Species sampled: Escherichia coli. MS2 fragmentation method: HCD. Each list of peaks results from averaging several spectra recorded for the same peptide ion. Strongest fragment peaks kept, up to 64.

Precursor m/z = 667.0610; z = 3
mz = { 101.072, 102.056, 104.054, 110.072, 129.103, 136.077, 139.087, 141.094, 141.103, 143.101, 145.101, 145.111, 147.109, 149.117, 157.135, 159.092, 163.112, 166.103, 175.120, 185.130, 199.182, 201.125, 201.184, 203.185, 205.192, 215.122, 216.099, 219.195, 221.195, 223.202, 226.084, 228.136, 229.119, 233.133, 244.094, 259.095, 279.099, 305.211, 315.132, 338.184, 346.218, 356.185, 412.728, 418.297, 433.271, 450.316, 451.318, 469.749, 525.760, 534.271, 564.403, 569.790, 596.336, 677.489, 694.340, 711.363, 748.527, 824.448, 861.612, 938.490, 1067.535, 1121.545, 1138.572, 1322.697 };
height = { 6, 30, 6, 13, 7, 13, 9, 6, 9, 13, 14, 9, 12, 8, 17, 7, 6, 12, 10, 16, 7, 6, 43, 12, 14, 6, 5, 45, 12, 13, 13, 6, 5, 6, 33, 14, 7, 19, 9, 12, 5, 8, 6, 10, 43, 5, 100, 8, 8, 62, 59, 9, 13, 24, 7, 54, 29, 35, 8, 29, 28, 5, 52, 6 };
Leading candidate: (itraq8)-QYDINEAIALLK(itraq8)
Est. probability: 0.99
Mods: an iTRAQ 8-plex tag on the N-terminus and an iTRAQ 8-plex tag on K12
Formula: C77[13C]14H151N21[15N]2O26
Intensity explained: 60%
Stretches of unproven order: none
Fragment ions:
m/z 101.072: immonium Q
m/z 102.056: immonium E
m/z 136.077: immonium Y
m/z 157.135: internal AI-28
m/z 185.130: internal AI
m/z 201.125: internal DI-28
m/z 216.099: internal NE-28
m/z 226.084: internal NE-18
m/z 228.136: internal IN
m/z 229.119: internal DI
m/z 244.094: internal NE
m/z 279.099: internal YD
m/z 305.211: cleaved tag
m/z 315.132: internal NEA
m/z 433.271: b1
m/z 451.318: y1
m/z 564.403: y2
m/z 596.336: b2
m/z 677.489: y3
m/z 694.340: b3-17
m/z 711.363: b3
m/z 748.527: y4
m/z 824.448: b4
m/z 861.612: y5
m/z 938.490: b5
m/z 1067.535: b6
m/z 1121.545: b7-17
m/z 1138.572: b7
m/z 1322.697: b9